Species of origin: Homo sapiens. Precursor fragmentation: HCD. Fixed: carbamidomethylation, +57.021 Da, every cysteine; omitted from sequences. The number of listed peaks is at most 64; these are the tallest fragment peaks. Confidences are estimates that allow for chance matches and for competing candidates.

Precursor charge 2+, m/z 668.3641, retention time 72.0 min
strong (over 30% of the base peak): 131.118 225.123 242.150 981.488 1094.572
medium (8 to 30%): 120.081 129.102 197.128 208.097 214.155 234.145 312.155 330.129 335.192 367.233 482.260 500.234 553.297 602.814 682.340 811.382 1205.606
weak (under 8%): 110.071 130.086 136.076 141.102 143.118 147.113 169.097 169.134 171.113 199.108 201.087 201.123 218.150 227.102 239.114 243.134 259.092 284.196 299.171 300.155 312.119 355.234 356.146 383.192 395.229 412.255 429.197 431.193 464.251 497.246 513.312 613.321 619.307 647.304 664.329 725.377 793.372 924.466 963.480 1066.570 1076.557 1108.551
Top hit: LQLGIEEAFTSK
Match probability: 0.99
Mods: none
Elemental formula: C60H98N14O20
Mass error: +4.1 ppm
Matched intensity: 73%
Organism: Homo sapiens
Fragment matches: 242.150 b2, 1094.572 y10, 981.488 y9, 225.123 b2-NH3, 811.382 y7, 482.260 y4, 553.297 y5, 335.192 y3, 682.340 y6, 330.129 int. EEA, 214.155 a2, 234.145 y2, 129.102 y1-H2O, 602.814 y11-H2O++, 120.081 F immonium, 1205.606 y11-NH3, 924.466 y8, 793.372 y7-H2O, 143.118 int. LG-CO, 147.113 y1, 259.092 int. EE, 395.229 b4-NH3, 300.155 int. GIE, 355.234 b3, 299.171 int. QLG, 1076.557 y10-H2O, 429.197 int. GIEE, 412.255 b4, 312.119 int. EEA-H2O, 284.196 int. LGI, 171.113 int. LG, 243.134 int. IE, 464.251 y4-H2O, 664.329 y6-H2O, 963.480 y9-H2O, 201.087 int. EA, 130.086 y1-NH3